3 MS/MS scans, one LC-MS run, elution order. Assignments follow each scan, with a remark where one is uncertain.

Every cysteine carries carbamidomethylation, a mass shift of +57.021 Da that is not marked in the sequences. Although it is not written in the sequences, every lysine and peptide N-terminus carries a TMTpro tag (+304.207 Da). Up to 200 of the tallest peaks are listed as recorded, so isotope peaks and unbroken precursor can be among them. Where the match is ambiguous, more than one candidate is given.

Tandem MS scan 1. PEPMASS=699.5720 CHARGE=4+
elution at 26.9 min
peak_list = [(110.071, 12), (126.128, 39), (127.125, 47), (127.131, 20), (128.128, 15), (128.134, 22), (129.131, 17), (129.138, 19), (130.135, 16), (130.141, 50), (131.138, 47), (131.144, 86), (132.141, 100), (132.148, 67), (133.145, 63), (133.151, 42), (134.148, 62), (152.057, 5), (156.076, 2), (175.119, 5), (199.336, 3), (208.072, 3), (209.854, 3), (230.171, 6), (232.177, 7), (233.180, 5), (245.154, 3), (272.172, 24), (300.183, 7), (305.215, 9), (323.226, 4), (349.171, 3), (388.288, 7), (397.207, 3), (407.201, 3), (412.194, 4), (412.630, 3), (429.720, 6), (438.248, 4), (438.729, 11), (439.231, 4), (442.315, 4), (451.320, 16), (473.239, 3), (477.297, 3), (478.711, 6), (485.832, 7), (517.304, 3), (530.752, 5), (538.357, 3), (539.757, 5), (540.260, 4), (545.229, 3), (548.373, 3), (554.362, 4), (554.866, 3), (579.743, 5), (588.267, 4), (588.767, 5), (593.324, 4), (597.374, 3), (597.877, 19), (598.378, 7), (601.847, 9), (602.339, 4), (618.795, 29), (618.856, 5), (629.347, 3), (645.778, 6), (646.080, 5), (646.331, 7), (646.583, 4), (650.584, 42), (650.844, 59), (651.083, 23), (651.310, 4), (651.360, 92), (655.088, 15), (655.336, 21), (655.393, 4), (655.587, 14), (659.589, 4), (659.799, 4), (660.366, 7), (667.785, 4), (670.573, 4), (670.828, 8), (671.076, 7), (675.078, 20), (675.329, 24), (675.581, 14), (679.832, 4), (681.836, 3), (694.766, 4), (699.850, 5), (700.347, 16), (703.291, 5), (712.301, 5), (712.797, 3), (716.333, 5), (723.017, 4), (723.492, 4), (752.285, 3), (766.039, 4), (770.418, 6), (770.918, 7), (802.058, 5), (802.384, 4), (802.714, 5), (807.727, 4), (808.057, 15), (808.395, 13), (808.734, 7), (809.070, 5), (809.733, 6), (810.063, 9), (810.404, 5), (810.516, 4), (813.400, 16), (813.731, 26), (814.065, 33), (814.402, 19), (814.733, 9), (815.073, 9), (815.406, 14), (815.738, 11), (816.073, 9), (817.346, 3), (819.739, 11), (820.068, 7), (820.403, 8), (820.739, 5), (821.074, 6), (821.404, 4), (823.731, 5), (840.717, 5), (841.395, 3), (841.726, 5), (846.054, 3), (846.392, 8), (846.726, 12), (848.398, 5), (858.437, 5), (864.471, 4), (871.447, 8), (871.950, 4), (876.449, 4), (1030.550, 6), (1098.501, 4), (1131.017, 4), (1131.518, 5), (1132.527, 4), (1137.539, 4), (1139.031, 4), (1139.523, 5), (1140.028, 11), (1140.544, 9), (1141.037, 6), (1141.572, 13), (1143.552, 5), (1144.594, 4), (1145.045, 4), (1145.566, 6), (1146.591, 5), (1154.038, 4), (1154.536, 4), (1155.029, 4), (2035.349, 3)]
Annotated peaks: 110.071 immonium H, 126.128 reporter ion, 127.125 reporter ion, 127.131 reporter ion, 128.128 reporter ion, 128.134 reporter ion, 129.131 reporter ion, 129.138 reporter ion, 130.135 reporter ion, 130.141 reporter ion, 131.138 reporter ion, 131.144 reporter ion, 132.141 reporter ion, 132.148 reporter ion, 133.145 reporter ion, 133.151 reporter ion, 134.148 reporter ion, 305.215 tag ion, 438.729 b6-98^2+, 439.231 b6-98^2+ 13C, 442.315 y2^2+, 451.320 y1, 478.711 b6-18^2+, 485.832 y3^2+, 554.362 y4^2+, 554.866 y4^2+ 13C, 579.743 b8-98^2+, 597.877 y5^2+, 598.378 y5^2+ 13C, 655.393 y6^2+, 675.078 prec-98^4+, 675.329 prec-98^4+ 13C, 675.581 prec-98^4+ 13C2, 694.766 b10-98^2+, 752.285 b11-98^2+, 770.418 y8^2+, 770.918 y8^2+ 13C, 841.395 b5-18, 876.449 b6-98
Match: SRSGS(ph)DS(ph)DDDDSHSKK
Confidence: very weak
Lower-ranked matches: S(ph)RS(ph)GSDSDDDDSHSKK (very weak); SRS(ph)GSDS(ph)DDDDSHSKK (very weak); S(ph)RSGSDS(ph)DDDDSHSKK (very weak)
These differ only in where the modification sits.

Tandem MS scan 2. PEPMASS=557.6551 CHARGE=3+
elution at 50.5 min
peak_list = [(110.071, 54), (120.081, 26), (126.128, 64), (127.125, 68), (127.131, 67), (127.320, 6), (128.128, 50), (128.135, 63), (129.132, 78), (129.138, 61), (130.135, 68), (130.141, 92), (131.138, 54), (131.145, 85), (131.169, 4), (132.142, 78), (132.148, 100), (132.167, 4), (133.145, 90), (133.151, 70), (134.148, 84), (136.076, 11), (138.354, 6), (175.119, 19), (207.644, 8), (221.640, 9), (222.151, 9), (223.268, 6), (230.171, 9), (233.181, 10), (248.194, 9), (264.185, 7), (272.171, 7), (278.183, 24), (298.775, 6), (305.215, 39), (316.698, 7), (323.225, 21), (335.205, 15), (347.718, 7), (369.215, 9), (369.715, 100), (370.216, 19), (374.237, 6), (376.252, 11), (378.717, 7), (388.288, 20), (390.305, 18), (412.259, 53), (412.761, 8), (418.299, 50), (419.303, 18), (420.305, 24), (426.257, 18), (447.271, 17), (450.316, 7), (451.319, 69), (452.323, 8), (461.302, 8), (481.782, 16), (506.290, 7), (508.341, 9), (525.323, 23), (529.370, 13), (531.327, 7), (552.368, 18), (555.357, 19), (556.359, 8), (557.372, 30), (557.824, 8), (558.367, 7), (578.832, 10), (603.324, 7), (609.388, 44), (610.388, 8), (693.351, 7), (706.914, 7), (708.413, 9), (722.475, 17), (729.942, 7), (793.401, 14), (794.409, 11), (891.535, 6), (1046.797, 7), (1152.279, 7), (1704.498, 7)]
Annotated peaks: 110.071 immonium H, 126.128 reporter ion, 127.125 reporter ion, 127.131 reporter ion, 128.128 reporter ion, 128.135 reporter ion, 129.132 reporter ion, 129.138 reporter ion, 130.135 reporter ion, 130.141 reporter ion, 131.138 reporter ion, 131.145 reporter ion, 132.142 reporter ion, 132.148 reporter ion, 133.145 reporter ion, 133.151 reporter ion, 134.148 reporter ion, 278.183 b2^2+, 305.215 tag ion, 335.205 b3^2+, 369.715 b4-98^2+, 370.216 b4-98^2+ 13C, 390.305 a1, 418.299 b1, 419.303 b1 13C, 426.257 b5-98^2+, 451.319 y1, 452.323 y1 13C, 552.368 y2, 555.357 b2, 556.359 b2 13C, 609.388 y3, 610.388 y3 13C, 722.475 y4
Match: LHNS(ph)LIGTK
Confidence: very strong
Lower-ranked matches: none found
Monoisotopic mass: 1669.9414 Da
Stretches of unproven order: S4-L5

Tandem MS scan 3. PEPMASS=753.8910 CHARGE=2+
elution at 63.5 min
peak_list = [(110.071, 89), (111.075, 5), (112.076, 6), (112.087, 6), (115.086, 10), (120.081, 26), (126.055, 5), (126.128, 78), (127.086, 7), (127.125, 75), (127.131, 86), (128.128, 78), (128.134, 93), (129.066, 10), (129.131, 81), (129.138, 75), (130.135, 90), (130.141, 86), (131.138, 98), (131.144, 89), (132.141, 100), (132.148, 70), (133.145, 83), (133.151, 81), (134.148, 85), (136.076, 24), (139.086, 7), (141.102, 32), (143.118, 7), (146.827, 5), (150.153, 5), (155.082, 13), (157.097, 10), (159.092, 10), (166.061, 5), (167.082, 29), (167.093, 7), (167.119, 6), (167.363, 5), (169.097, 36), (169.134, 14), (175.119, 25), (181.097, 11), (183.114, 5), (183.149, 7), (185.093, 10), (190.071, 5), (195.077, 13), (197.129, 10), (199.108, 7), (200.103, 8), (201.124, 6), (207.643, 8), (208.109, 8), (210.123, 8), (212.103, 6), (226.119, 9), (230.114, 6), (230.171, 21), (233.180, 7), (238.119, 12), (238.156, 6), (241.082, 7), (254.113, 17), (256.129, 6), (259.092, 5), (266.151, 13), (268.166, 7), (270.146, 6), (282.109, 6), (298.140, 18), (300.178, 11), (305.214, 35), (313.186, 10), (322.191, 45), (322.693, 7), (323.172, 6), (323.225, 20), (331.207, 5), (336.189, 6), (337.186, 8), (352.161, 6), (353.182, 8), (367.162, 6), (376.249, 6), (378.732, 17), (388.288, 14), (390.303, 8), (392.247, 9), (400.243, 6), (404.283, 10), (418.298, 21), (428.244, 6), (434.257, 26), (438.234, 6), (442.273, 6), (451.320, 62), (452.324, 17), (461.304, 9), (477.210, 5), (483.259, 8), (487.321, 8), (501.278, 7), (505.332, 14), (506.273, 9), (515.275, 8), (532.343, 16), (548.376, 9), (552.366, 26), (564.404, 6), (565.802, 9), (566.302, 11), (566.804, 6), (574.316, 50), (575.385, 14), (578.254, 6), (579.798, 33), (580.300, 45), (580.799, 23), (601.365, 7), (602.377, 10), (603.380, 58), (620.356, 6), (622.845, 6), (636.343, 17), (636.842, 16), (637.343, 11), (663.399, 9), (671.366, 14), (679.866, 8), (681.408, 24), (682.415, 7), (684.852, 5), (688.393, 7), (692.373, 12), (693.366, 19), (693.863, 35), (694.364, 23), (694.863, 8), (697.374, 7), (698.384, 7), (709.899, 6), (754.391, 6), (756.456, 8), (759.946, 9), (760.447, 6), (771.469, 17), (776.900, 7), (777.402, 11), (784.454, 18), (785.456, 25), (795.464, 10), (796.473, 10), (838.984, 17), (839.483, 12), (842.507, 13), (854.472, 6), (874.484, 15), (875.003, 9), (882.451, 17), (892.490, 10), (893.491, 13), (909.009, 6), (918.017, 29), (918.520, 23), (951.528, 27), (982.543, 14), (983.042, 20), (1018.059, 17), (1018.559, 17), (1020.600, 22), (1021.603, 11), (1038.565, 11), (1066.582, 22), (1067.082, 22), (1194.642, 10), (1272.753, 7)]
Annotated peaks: none
Match: none found

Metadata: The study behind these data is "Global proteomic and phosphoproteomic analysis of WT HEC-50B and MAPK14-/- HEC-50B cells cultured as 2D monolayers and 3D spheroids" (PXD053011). Sample species: Homo sapiens. The study asks how 3D spheroid culture, which mimics malignant peritoneal effusion, changes the proteome and phosphoproteome of high grade endometrial carcinoma cells, and whether the kinase MAPK14 (p38a) is needed for these changes. Wild type and MAPK14 knockout HEC-50B cells were grown as 2D monolayers or 3D spheroids for 12 days in biological triplicate, then TMTpro 16plex labelled and pooled. These runs are the phosphopeptide-enriched fractions of the pooled plex. Sample details: strain: HEC-50B; material: cells; time: 12 days culture; extract: phosphopeptides (Fe-NTA enrichment); mixed conditions: wild type and MAPK14 knockout, 2D monolayer and 3D spheroid; fraction: 2. Protein cleavage by trypsin. Run on Orbitrap Exploris 480, fragmented with HCD.